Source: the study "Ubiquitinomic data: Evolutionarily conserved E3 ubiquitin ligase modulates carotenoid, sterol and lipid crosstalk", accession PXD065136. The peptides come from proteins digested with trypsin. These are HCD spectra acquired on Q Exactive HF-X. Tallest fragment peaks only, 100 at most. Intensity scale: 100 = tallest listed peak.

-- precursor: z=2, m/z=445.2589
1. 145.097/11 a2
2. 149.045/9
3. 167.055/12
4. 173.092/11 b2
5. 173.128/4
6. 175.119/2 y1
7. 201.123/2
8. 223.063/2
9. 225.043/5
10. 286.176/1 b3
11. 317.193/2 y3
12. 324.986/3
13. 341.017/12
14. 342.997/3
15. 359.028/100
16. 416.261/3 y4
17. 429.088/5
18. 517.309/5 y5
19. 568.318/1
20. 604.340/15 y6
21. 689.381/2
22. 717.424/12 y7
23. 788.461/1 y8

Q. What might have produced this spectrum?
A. TALSTVAAR 0.99

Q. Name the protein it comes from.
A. Large ribosomal subunit protein mL44 (A0A0F7SSA4), residues 101 to 109.

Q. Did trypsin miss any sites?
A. It has none.

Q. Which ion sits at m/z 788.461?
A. The signal at m/z 788.461 is annotated y8: the last 8 residues (ALSTVAAR), charge 1+.